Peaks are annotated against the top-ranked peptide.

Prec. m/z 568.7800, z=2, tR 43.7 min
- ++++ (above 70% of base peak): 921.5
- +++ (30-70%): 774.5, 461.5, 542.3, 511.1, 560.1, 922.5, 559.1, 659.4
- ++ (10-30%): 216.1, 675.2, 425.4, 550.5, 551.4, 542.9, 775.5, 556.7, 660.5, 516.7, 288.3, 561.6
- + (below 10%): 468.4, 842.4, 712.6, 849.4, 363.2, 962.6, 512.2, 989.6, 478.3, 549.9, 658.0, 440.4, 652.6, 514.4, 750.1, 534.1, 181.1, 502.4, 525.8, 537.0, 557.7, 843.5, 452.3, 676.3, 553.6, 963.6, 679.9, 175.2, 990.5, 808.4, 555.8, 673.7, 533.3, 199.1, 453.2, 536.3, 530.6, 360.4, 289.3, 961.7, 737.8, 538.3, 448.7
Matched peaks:
mz,ion
175.2,y1
288.3,y2
425.4,y3
659.4,y5
774.5,y6
921.5,y7
461.5,y7^2
216.1,b2
363.2,b3
478.3,b4
849.4,b7
962.6,b8
199.1,b2-NH3
560.1,prec-H2O^2
660.5,y5 iso1
775.5,y6 iso1
922.5,y7 iso1
963.6,b8 iso1
Peptide: SQFDSFHLR
Certainty: 99%
Close rivals: none close
Mods: none
Molecular formula: C51H73N15O15
Calculated mass: 1135.5411 Da
Precursor mass error: +3.9 ppm
Cleavages seen: 6 of 8
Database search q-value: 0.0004
Residues the ladder does not order: S1-Q2, S5-F6

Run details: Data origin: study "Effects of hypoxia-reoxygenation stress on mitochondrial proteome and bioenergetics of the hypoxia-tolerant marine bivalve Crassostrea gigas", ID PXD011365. Source organism: Magallana gigas. Sample conditions: material: gill mitochondria. The sample was digested using trypsin. The fragmentation method was CID. The fragment scans are low resolution (about ±0.5 m/z).